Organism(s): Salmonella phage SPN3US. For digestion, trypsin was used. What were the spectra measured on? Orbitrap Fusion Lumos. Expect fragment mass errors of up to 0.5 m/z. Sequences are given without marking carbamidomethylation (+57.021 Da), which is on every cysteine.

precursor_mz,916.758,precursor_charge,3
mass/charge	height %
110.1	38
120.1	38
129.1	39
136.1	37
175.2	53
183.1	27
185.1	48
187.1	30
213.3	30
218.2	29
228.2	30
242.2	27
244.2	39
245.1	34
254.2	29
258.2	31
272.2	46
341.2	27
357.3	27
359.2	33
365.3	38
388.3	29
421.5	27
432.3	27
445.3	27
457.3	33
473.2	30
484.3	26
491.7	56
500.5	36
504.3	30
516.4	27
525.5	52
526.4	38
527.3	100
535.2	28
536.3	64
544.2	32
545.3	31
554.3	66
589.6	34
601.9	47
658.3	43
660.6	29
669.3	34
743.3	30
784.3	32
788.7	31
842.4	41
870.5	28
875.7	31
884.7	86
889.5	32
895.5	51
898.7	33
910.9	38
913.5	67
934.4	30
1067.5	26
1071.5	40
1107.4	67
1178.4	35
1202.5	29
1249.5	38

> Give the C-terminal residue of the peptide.
That is arginine (R).

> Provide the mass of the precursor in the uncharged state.
2747.252 Da, found by subtracting 1.00728 from the m/z and multiplying the difference by 3.

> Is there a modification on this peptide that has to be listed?
Yes, specifically oxidation on M2.

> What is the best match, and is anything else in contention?
TM[Oxidation]SHAAQVASAMILAAAGHEDDFMTR (0.99)

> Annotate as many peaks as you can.
175.2 → y1
554.3 → y4
669.3 → y5
784.3 → y6
1107.4 → y9
1178.4 → y10
1249.5 → y11
1067.5 → y20²⁺
473.2 → b4
544.2 → b5
743.3 → b7
842.4 → b8
1071.5 → b11
1202.5 → b12
601.9 → b12²⁺
658.3 → b13²⁺
445.3 → a4
457.3 → b9²⁺ or y7²⁺
536.3 → b11²⁺ or y4-H2O
913.5 → b9 or y7
910.9 → precursor-H2O³⁺
110.1 → imm(H)
120.1 → imm(F)

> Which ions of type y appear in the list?
y1, y4, y5, y6, y9, y10, y11 and y20.

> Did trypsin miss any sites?
No.